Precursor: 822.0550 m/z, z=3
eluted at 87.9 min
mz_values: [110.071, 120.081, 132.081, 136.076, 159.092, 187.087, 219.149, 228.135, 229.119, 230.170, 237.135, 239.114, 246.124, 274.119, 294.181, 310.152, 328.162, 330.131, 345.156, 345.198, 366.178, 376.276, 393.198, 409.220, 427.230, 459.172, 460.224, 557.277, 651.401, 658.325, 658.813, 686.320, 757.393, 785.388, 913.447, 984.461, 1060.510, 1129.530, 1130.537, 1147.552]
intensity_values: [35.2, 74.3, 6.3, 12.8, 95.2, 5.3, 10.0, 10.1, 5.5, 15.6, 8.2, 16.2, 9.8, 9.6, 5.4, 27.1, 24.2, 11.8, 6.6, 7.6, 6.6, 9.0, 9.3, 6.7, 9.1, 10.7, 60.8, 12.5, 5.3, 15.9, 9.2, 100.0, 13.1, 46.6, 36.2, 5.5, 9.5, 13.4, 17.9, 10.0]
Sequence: (+229.16)-DDPEVQFSWFVDDVEVHTA
Assignment confidence: 0.99
Not ruled out: nothing close
Formula: C109[13C]4H159N24[15N]O37
Theoretical neutral mass: 2463.1433 Da
Mass error: -0.1 ppm
Backbone bonds with an ion: 11 of 18
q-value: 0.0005
Neutral mass: 2463.143 Da
Residues whose order the peaks leave open: W9-F10, V11-E15, H17-A19
Ion assignments: {"110.071": "immonium H", "120.081": "immonium F", "159.092": "immonium W", "228.135": "VQ internal", "229.119": "EV internal", "230.170": "tag ion", "237.135": "VH internal", "239.114": "HT internal", "246.124": "SW-CO internal", "274.119": "SW internal", "310.152": "y3-H2O+", "328.162": "y3+", "330.131": "VDD internal", "345.198": "b1+", "366.178": "EVH internal", "409.220": "y4-H2O+", "427.230": "y4+", "459.172": "DDVE internal", "460.224": "b2+", "557.277": "b3+", "658.325": "a4+", "686.320": "b4+", "757.393": "a5+", "785.388": "b5+", "913.447": "b6+", "984.461": "y9+", "1060.510": "b7+", "1129.530": "b8-H2O+", "1130.537": "b8-H2O+ iso1", "1147.552": "b8+"}

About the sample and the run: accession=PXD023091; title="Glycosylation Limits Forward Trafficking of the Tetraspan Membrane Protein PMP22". The sample under study is from Homo sapiens. Sample details: strain: HEK293; material: cell lysate; treatment: anti-myc co-immunoprecipitation (PMP22 bait); extract: anti-myc immunoprecipitate; method: TMT 6-plex, MudPIT LC-MS/MS. Proteins were cut into peptides with trypsin. MS2 fragmentation method: HCD.